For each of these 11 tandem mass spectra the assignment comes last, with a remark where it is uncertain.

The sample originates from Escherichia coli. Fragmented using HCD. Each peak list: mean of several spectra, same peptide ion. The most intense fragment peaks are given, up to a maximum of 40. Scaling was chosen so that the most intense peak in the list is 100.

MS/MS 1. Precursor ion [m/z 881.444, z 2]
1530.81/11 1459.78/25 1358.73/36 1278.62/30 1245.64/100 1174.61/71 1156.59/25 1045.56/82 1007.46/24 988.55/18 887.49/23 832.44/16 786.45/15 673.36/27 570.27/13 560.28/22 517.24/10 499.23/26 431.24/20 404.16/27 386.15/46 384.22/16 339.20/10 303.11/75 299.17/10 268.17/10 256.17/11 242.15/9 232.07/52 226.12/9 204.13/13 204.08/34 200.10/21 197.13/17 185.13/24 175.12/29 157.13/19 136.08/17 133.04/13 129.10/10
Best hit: C(cam)AATLAEGTTIIENAAR
ID confidence: 99%
Stretches of unproven order: C1-A2, N14-A16
Assignments: a1 at 133.04; int. LA-CO at 157.13; y1 at 175.12; int. LA at 185.13; a2 at 204.08; b2 at 232.07; b3 at 303.11; b4-H2O at 386.15; b4 at 404.16; y4 at 431.24; b5-H2O at 499.23; b5 at 517.24; y5 at 560.28; b6-H2O at 570.27; y6 at 673.36; y7 at 786.45; y8 at 887.49; y9 at 988.55; y10 at 1045.56; y11-H2O at 1156.59; y11 at 1174.61; y12 at 1245.64; y13 at 1358.73; y14 at 1459.78; y15 at 1530.81

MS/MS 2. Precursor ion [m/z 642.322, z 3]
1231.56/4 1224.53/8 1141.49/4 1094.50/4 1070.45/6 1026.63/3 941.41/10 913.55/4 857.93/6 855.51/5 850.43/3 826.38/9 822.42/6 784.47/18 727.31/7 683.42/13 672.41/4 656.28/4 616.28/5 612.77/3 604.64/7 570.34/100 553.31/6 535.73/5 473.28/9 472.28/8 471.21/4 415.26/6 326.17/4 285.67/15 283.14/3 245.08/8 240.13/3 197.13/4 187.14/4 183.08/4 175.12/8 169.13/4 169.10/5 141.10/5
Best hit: AQN(deam)HGFAVDEATLPANLR
ID confidence: 99%
Stretches of unproven order: A1-F6, A15-L17
Assignments: int. PA-CO at 141.10; int. PA at 169.10; y1 at 175.12; b2-NH3 at 183.08; int. DE at 245.08; int. PAN at 283.14; y5^2+ at 285.67; b9^2+ at 471.21; y4 at 473.28; b10^2+ at 535.73; y5-NH3 at 553.31; y5 at 570.34; b12-H2O^2+ at 612.77; b6 at 656.28; y6 at 683.42; b7 at 727.31; y7 at 784.47; b8 at 826.38; y8 at 855.51; b9 at 941.41; b10 at 1070.45; b11 at 1141.49; b12-H2O at 1224.53

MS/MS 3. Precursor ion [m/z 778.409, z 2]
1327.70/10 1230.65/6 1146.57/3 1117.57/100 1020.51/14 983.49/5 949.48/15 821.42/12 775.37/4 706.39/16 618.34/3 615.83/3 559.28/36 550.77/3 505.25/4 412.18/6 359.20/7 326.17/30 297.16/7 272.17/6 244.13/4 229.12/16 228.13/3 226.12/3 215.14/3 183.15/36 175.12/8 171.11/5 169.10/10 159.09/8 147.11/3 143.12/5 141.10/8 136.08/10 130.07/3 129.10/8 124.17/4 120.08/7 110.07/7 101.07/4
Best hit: DLPLPAQDFSLSPR
ID confidence: 99%
Stretches of unproven order: D1-L2, F9-L11
Assignments: Q immonium at 101.07; F immonium at 120.08; int. PA-CO at 141.10; int. PA at 169.10; y1 at 175.12; b2 at 229.12; y2 at 272.17; int. PAQ at 297.16; b3 at 326.17; y3 at 359.20; int. PAQD at 412.18; y10-NH3^2+ at 550.77; y10^2+ at 559.28; y11^2+ at 615.83; y6 at 706.39; y7 at 821.42; y8 at 949.48; y9 at 1020.51; y10 at 1117.57; y11 at 1230.65; y12 at 1327.70

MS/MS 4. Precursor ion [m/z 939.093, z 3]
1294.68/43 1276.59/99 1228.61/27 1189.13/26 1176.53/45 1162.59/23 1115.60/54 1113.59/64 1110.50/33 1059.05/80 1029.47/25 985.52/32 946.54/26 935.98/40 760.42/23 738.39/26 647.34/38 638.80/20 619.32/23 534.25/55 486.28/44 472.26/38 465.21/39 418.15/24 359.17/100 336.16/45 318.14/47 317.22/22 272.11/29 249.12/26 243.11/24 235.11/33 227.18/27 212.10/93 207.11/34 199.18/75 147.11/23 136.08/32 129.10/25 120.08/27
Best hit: AYTFIWGMVGEN(deam)QVFDDM(ox)DYVAVK
ID confidence: 50%
Lower-ranked matches: AYTFIWGM(ox)VGEN(deam)QVFDDMDYVAVK 10%
The doubt is over which residue is modified.
Assignments (best match): F immonium at 120.08; y1-H2O at 129.10; Y immonium at 136.08; y1 at 147.11; a2 at 207.11; b2 at 235.11; y3 at 317.22; b3-H2O at 318.14; b3 at 336.16; b4-H2O at 465.21

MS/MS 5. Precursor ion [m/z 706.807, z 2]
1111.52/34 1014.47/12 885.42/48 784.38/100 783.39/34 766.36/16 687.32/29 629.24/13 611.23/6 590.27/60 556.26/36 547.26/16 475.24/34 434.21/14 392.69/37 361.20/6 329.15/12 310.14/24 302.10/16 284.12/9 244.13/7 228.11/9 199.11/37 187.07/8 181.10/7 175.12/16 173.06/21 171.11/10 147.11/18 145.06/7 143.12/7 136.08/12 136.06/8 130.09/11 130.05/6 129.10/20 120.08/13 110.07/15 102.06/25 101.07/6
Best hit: DGEPETPPN(deam)NWR
ID confidence: 95%
Stretches of unproven order: D1-G2
Assignments: E immonium at 102.06; a2 at 145.06; int. TP-CO at 171.11; b2 at 173.06; y1 at 175.12; int. TP-H2O at 181.10; int. GE at 187.07; int. TP at 199.11; int. GEP at 284.12; b3 at 302.10; int. PPN(deam) at 310.14; y2 at 361.20; y6^2+ at 392.69; y7-H2O^2+ at 434.21; y3 at 475.24; y9-H2O^2+ at 547.26; y9^2+ at 556.26; y4 at 590.27; b6-H2O at 611.23; b6 at 629.24; y5 at 687.32; y6 at 784.38; y7 at 885.42; y8 at 1014.47; y9 at 1111.52

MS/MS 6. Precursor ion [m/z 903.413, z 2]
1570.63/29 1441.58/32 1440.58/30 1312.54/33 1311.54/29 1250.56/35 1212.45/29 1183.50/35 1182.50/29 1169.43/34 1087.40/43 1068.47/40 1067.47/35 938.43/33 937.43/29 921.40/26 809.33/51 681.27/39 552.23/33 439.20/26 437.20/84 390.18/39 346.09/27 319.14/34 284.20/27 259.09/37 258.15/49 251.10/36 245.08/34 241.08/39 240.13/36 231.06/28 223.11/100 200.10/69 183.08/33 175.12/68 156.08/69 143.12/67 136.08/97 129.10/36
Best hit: AQEGGISEIDSETVAYH
ID confidence: 90%
Stretches of unproven order: A1-Q2, E3-I6, S7-I9, D10-V14
Assignments: Y immonium at 136.08; y1 at 156.08; b2-NH3 at 183.08; b2 at 200.10; int. GIS-H2O at 240.13; int. GIS at 258.15; y2 at 319.14; y3 at 390.18; y8 at 921.40; y11 at 1250.56

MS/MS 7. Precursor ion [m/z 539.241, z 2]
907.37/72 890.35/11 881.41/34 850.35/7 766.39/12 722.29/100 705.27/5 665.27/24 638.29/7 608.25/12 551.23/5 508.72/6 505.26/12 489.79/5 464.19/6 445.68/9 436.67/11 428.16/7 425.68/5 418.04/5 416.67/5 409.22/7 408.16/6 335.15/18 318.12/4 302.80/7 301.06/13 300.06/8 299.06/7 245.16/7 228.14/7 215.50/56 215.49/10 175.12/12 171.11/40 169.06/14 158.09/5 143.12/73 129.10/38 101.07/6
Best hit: AVGQGGGSEC(cam)R
ID confidence: 99%
Stretches of unproven order: A1-V2
Assignments: Q immonium at 101.07; a2 at 143.12; y1-NH3 at 158.09; b2 at 171.11; y1 at 175.12; b3 at 228.14; y2-NH3 at 318.12; y2 at 335.15; y8-H2O^2+ at 416.67; y8^2+ at 425.68; y9-NH3^2+ at 445.68; y3 at 464.19; y4 at 551.23; y5 at 608.25; y6 at 665.27; y7-NH3 at 705.27; y7 at 722.29; y8 at 850.35; y9-NH3 at 890.35; y9 at 907.37

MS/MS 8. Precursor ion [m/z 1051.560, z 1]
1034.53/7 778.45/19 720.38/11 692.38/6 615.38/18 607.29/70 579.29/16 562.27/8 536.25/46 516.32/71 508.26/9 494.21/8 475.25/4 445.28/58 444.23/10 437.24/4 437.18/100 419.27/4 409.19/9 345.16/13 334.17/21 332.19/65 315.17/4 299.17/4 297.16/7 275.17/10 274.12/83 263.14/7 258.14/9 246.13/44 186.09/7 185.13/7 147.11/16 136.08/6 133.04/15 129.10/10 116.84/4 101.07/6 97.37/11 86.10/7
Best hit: C(cam)IYVAIGQK
ID confidence: 99%
Stretches of unproven order: C1-I2
Assignments: L/I immonium at 86.10; Q immonium at 101.07; y1-H2O at 129.10; a1 at 133.04; Y immonium at 136.08; y1 at 147.11; int. AI at 185.13; int. GQ at 186.09; a2 at 246.13; int. YV at 263.14; b2 at 274.12; y2 at 275.17; int. IGQ at 299.17; y3 at 332.19; int. YVA at 334.17; a3 at 409.19; b3 at 437.18; y4 at 445.28; a4 at 508.26; y5 at 516.32; b4 at 536.25; a5 at 579.29; b5 at 607.29; y6 at 615.38; a6 at 692.38; b6 at 720.38; y7 at 778.45; parent-NH3 at 1034.53

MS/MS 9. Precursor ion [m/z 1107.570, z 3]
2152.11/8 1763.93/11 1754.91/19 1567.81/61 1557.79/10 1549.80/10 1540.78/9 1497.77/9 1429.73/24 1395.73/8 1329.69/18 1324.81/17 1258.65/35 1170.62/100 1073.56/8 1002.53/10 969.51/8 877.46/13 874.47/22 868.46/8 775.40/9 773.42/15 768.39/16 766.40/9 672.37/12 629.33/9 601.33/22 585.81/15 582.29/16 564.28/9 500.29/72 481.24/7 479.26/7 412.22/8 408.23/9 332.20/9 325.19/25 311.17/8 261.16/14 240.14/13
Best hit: APAATSTPAPKETATTAPVQTASPAQTTATPAAGGK
ID confidence: 99%
Stretches of unproven order: A1-A3, S6-A9, P10-T15, T16-A17, P18-V19, T21-A22, P31-A32, G34-K36
Assignments: b3 at 240.14; y3 at 261.16; b4 at 311.17; int. PVQ at 325.19; y4 at 332.20; b5 at 412.22; b6-H2O at 481.24; y6 at 500.29; b7-H2O at 582.29; y13^2+ at 585.81; y7 at 601.33; y14^2+ at 629.33; y8 at 672.37; b9 at 768.39; y9 at 773.42; b17-H2O^2+ at 775.40; y19-H2O^2+ at 868.46; y10 at 874.47; y19^2+ at 877.46; y11 at 1002.53; y12 at 1073.56; y13 at 1170.62; b15 at 1395.73; y16 at 1429.73; y17-NH3 at 1540.78; b17-H2O at 1549.80; y17 at 1557.79; b17 at 1567.81; b19 at 1763.93

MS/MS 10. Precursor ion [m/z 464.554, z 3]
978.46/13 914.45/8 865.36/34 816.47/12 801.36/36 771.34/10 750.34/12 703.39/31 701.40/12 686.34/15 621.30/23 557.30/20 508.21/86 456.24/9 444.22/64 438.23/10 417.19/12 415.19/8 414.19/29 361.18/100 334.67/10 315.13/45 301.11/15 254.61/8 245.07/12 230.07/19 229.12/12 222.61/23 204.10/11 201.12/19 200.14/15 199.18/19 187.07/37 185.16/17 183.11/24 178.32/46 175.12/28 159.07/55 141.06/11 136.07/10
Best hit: DAQVLDELM(ox)GER
ID confidence: 99%
Stretches of unproven order: D1-A2, G10-E11
Assignments: a2 at 159.07; y1 at 175.12; b2 at 187.07; int. LD-CO at 201.12; y4-CH4SO^2+ at 222.61; int. LD at 229.12; int. DE at 245.07; y4^2+ at 254.61; b3 at 315.13; y3 at 361.18; b4 at 414.19; y4-CH4SO at 444.22; int. QVLD at 456.24; y4 at 508.21; y5-CH4SO at 557.30; y5 at 621.30; y6-CH4SO at 686.34; y6 at 750.34; b7 at 771.34; y7-CH4SO at 801.36; y7 at 865.36; y8-CH4SO at 914.45

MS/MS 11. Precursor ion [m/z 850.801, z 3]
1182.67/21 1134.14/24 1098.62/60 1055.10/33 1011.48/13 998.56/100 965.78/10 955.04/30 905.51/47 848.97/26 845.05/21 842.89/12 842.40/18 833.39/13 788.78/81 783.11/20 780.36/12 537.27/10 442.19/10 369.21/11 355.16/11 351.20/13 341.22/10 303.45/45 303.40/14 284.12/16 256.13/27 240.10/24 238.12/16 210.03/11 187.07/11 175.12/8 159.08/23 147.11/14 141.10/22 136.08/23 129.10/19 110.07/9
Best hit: DAPASISVITQEDLQRKPVQNLK
ID confidence: 90%
Stretches of unproven order: D1-A2, T10-L22
Assignments: y1-H2O at 129.10; y1 at 147.11; a2 at 159.08; b2 at 187.07; a3 at 256.13; b3 at 284.12; b4 at 355.16; int. PASI at 369.21; b5 at 442.19; b6-H2O at 537.27; y21^3+ at 788.78; y14^2+ at 848.97; y15^2+ at 905.51; y16^2+ at 955.04; y17^2+ at 998.56; y18^2+ at 1055.10; y19^2+ at 1098.62; y20^2+ at 1134.14; y21^2+ at 1182.67